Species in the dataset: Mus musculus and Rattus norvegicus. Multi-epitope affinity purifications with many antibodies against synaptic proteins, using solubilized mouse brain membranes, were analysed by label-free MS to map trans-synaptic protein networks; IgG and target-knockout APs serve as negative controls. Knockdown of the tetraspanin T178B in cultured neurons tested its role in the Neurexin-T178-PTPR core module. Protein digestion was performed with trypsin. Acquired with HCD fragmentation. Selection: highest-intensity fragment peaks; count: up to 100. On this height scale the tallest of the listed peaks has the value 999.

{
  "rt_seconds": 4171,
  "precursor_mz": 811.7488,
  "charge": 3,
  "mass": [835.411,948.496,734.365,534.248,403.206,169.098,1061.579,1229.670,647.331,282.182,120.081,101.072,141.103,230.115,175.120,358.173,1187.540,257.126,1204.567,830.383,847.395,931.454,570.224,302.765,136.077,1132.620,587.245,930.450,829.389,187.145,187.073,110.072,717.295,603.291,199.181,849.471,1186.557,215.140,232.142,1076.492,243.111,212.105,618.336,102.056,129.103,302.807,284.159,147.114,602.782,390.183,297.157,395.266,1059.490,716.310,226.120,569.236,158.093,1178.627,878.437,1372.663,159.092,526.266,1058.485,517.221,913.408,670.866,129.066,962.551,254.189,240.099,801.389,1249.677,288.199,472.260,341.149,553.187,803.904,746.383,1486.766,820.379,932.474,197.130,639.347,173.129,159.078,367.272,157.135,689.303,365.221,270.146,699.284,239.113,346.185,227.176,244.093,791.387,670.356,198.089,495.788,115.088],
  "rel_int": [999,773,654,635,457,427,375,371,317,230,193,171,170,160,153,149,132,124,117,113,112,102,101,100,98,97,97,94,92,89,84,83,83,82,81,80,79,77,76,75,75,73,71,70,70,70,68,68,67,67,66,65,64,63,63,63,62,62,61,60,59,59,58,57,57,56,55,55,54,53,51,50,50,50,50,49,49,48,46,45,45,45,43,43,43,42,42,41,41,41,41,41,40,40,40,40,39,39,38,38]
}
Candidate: GTGENQFLTQQPAIITSIMGNGR - 0.99
PTMs: none | Chemical formula: C103H169N31O35S | Intensity explained: 79% | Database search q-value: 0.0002 | Precursor neutral mass: 2432.225 Da | Residues whose order the peaks leave open: G1-T2, G3-Q6, F7-L8, T9-Q10
Annotation: imm(Q) 101.072 | imm(E) 102.056 | imm(F) 120.081 | int. PA-CO 141.103 | y1-NH3 158.093 | b2 159.078 | int. PA 169.098 | y1 175.120 | int. GE 187.073 | int. LT-CO 187.145 | int. LT-H2O 197.130 | b3-H2O 198.089 | int. II-CO 199.181 | int. TQ-H2O 212.105 | int. LT 215.140 | int. QP 226.120 | int. II 227.176 | int. TQ 230.115 | y2 232.142 | int. NQ 243.111 | int. EN 244.093 | int. QQ 257.126 | int. PAI 282.182 | int. QPA 297.157 | y3 346.185 | int. TQQ 358.173 | int. PAII 395.266 | y4 403.206 | y5-NH3 517.221 | y5 534.248 | b6-H2O 569.236 | b6-NH3 570.224 | b6 587.245 | y6 647.331 | y13-H2O^2 670.356 | y13-NH3^2 670.866 | b7-H2O 716.310 | b7-NH3 717.295 | y7 734.365 | b8-H2O 829.389 | b8-NH3 830.383 | y8 835.411 | b8 847.395 | b9-H2O 930.450 | b9-H2O 13C 931.454 | y9 948.496 | b10-H2O 1058.485 | b10-NH3 1059.490 | y10 1061.579 | b10 1076.492 | y11 1132.620 | b11-H2O 1186.557 | b11-NH3 1187.540 | b11 1204.567 | y12 1229.670 | b13 1372.663